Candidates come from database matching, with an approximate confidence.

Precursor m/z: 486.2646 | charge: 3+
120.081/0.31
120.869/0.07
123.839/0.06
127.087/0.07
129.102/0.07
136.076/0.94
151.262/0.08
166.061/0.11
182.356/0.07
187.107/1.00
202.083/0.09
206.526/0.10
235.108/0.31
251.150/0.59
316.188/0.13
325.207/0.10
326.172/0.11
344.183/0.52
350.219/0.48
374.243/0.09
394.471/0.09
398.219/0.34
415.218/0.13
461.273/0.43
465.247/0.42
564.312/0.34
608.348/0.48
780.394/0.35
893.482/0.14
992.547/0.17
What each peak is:
120.08	imm(F)
129.10	y1-H2O
187.11	a2
202.08	internal SN
235.11	internal FS
251.15	internal IH
350.22	internal VIH
374.24	y3
461.27	y4
465.25	b4
564.31	b5
608.35	y5
780.39	y7
893.48	y8
992.55	y9
Best hit: DVIHVLGN[Deamidated]FSNLK
Probability: 0.98
Mods: deamidation on N8 | Monoisotopic mass: 1455.7722 Da | Precursor mass error: -0.1 ppm | Cleavages seen: 6 of 12 | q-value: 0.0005 | Species: Trichoplusia ni | Observed mass: 1455.772 Da

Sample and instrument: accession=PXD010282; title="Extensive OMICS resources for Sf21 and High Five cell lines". The study covers Spodoptera frugiperda and Trichoplusia ni. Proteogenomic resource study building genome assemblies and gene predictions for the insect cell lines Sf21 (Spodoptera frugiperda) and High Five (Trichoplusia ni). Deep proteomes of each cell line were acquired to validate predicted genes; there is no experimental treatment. Sample conditions: strain: High Five; material: cells; extract: tryptic peptides, high pH reversed-phase prefractionated; method: MaxQuant Andromeda peak list, HCD FTMS. The peptides come from proteins digested with trypsin. Multiply charged fragments may be listed at their singly charged m/z, since the data were charge-deconvoluted.